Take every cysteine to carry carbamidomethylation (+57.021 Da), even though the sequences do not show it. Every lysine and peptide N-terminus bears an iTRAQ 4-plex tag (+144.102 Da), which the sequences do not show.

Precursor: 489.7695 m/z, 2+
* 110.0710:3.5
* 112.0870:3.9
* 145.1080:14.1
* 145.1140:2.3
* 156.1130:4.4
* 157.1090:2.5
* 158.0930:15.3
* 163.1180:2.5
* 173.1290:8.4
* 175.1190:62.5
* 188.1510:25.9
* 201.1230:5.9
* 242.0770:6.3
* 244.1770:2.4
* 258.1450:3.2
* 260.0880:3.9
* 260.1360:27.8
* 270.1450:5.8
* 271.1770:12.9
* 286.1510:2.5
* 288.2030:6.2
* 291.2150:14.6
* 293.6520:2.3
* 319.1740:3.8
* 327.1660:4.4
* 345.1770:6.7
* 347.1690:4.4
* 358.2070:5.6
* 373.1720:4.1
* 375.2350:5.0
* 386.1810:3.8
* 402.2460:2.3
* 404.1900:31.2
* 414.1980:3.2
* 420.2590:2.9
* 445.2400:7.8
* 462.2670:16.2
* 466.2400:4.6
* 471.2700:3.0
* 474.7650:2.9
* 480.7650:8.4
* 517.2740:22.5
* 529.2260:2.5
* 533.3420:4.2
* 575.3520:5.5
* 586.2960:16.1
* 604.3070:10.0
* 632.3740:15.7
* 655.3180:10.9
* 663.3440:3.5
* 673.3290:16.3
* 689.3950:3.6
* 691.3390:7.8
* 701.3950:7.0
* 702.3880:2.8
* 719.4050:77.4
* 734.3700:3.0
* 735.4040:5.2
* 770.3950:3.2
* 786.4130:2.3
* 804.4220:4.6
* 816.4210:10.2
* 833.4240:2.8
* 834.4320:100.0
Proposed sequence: DSGSLSIR (50%); else DSGSSLIR (25%)
Two adjacent residues could be the other way round.
Fragment assignments (best match):
112.0870 → Imm-R-NH3
145.1080 → intact tag
157.1090 → y1-H2O
158.0930 → y1-NH3
173.1290 → int. SL-CO
175.1190 → y1
201.1230 → int. SL
258.1450 → int. GSL
260.1360 → b1
271.1770 → y2-NH3
288.2030 → y2
319.1740 → a2
345.1770 → int. SGSL
347.1690 → b2
358.2070 → y3-NH3
375.2350 → y3
386.1810 → b3-H2O
404.1900 → b3
480.7650 → precursor-H2O²⁺
575.3520 → y5
586.2960 → b5-H2O
604.3070 → b5
632.3740 → y6
663.3440 → a6
673.3290 → b6-H2O
691.3390 → b6
701.3950 → y7-H2O
719.4050 → y7
786.4130 → b7-H2O
804.4220 → b7

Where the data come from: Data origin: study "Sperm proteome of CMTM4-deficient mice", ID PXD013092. Species: Mus musculus. Sample details: material: sperm; itraq mix: Cmtm4 knockout and wild type. The peptides come from proteins digested with trypsin. Mass spectrometer: Q Exactive.